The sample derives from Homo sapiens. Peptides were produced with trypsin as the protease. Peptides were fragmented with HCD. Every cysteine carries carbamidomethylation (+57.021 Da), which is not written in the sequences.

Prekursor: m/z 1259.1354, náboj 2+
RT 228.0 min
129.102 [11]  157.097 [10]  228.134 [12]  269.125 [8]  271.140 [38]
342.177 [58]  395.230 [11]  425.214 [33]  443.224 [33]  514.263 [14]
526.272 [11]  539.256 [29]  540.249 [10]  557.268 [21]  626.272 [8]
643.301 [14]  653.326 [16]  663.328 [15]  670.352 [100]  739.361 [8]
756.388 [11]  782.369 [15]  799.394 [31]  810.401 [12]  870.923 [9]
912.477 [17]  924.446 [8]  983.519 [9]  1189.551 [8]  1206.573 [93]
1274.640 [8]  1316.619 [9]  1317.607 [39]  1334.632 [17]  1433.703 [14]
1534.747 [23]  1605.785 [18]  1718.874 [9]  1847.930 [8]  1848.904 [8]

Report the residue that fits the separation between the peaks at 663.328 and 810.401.
gap=147.073; residue=phenylalanine (F); residue mass=147.068

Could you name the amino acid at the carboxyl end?
Lysine, i.e. K.

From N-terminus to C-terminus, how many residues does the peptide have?
Number of residues: 22.

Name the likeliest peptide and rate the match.
[Carbamyl]-LNATNIELATVQPGQNFHMFTK
Confidence in the match: 99%

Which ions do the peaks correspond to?
- 670.352: b6
- 1206.573: y10
- 342.177: b3
- 1317.607: y11-NH3
- 271.140: b2
- 443.224: b4
- 425.214: b4-H2O
- 799.394: b7
- 539.256: b5-H2O
- 1534.747: y13
- 557.268: b5
- 1605.785: y14
- 1334.632: y11
- 912.477: b8
- 653.326: b6-NH3
- 782.369: b7-NH3
- 663.328: y5
- 1433.703: y12
- 810.401: y6
- 228.134: internal NI
- 395.230: y3
- 526.272: y4
- 129.102: a1
- 157.097: b1
- 1718.874: y15
- 1316.619: y11-H2O
- 983.519: b9
- 924.446: y7
- 1189.551: y10-NH3
- 1847.930: y16

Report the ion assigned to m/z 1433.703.
Ion y12 is the peak at m/z 1433.703: the last 12 residues (VQPGQNFHMFTK), charge 1+.